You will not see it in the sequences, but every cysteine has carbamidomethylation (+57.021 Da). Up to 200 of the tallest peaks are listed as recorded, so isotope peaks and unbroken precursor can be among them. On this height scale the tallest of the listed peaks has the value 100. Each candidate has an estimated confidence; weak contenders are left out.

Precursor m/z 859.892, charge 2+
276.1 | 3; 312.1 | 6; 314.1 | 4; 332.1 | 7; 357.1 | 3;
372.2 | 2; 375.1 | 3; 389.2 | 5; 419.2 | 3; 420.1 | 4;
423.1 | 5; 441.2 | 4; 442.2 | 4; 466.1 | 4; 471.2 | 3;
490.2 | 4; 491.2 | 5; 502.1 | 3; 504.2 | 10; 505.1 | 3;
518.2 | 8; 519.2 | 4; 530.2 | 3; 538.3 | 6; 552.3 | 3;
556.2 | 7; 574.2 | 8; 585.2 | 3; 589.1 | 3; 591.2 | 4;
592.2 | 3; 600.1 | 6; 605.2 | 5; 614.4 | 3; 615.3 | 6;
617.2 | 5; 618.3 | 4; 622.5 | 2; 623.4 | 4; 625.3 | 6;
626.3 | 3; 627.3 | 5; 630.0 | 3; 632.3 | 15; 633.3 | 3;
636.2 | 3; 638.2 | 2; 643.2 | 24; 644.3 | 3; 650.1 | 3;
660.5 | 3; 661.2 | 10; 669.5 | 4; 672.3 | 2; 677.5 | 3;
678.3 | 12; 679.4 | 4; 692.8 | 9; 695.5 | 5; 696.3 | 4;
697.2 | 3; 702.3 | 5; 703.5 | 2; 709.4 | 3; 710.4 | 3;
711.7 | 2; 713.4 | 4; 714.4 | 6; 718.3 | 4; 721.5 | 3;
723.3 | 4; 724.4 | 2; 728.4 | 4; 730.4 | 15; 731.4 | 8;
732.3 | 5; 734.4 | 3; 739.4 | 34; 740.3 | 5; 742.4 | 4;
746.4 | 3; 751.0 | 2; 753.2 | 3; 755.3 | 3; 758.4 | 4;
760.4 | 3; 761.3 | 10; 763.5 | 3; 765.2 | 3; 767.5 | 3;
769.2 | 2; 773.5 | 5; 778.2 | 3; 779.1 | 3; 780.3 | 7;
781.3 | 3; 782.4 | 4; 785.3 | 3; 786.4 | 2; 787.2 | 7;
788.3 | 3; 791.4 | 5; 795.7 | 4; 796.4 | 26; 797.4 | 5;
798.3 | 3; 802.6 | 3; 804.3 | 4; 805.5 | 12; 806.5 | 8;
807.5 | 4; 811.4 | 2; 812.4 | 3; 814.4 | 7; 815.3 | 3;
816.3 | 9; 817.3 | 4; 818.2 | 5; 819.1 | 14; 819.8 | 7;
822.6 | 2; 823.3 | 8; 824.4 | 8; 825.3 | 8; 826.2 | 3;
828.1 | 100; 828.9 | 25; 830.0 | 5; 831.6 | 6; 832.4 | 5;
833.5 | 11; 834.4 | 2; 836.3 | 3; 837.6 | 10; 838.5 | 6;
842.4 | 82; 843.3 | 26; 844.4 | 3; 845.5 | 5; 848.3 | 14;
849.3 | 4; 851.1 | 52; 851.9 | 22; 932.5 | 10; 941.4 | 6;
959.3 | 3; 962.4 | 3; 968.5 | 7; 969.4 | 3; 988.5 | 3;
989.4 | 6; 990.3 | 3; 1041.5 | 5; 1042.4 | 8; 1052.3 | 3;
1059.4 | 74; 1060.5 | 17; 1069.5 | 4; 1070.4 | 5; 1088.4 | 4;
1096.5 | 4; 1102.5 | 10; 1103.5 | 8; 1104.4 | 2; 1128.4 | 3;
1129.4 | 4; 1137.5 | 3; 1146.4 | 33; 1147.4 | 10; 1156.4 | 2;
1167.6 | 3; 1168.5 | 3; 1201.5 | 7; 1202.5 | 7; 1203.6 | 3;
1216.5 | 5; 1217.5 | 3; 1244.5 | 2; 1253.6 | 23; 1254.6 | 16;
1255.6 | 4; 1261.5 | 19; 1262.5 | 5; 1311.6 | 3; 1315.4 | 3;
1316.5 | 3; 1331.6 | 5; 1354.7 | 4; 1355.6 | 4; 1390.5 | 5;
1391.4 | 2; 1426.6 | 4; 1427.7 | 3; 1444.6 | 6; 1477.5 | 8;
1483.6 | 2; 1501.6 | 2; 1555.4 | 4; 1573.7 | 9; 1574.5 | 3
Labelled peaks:
466.1,b4
518.2,y5
519.2,y5 M+1
632.3,b6-H2O
633.3,b6-H2O M+1
678.3,y13(2+)
730.4,y7
731.4,y7 M+1
787.2,b7
788.3,b7 M+1
845.5,y8
851.1,parent-H2O(2+)
851.9,parent-NH3(2+)
932.5,y9
989.4,b9
990.3,b9 M+1
1069.5,y10
1102.5,b10
1103.5,b10 M+1
1201.5,b11
1253.6,y12
1254.6,y12 M+1
1354.7,y13
1355.6,y13 M+1
1501.6,b14
Proposed sequence: M[+15.9949]GCTPSHSDLVNSVAK, probability 0.99
PTMs: oxidation on M1 | Theoretical neutral mass: 1717.7764 Da | Matched intensity: 18% | Bond coverage: 9 of 15 | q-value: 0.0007 | Precursor neutral mass: 1717.769 Da

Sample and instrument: Sample conditions: run type: standard; material: synthetic tryptic peptide pool. Tandem mass spectra were obtained on Orbitrap Fusion ETD by means of CID fragmentation. The fragment scans are low resolution (about ±0.5 m/z). Origin: chemical peptide synthesis.